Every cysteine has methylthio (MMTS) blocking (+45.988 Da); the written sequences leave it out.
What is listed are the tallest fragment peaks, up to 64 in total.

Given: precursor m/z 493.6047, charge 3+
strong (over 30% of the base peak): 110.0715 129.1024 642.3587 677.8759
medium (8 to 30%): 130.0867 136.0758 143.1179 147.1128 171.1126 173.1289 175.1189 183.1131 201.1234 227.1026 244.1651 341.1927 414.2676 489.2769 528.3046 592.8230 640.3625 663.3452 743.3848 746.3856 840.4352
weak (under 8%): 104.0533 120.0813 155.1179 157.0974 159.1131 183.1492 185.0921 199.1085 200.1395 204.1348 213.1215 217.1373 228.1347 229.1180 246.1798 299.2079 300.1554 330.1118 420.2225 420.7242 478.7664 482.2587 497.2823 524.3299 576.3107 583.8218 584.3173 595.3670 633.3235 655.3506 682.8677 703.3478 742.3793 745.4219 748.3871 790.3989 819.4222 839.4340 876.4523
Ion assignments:
mz,ion
147.1128,y1 +K
204.1348,y2 +G
341.1927,y3 +H
497.2823,y5 +GV
584.3173,y6 +S
655.3506,y7 +A
742.3793,y8 +S
839.4340,y9 +P
420.2225,y9++
414.2676,b4
640.3625,b6 +PE
129.1024,y1-H2O
130.0867,y1-NH3
110.0715,imm(H)
Ranking: {"KVSVPEPSASGVHGK": "very strong, 99%"}
Mods: none; Elemental formula: C64H107N19O21; Calculated mass: 1477.7889 Da; Mass error: +2.3 ppm; Explained intensity: 35%; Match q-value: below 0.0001; Protein's organism: Diaphorina citri; Observed mass: 1477.792 Da; Stretches of unproven order: K1-V4, P5-E6, G11-V12

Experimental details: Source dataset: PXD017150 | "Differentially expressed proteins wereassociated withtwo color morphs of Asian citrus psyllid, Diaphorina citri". Sample species: Diaphorina citri. Whole psyllids cryoground, TCA/acetone precipitation, urea/TEAB resuspension, DTT reduction, MMTS alkylation, trypsin digestion, MCX SPE cleanup; LC-MS/MS on a Q Exactive. The proteins underwent trypsin digestion. Spectra from Q Exactive.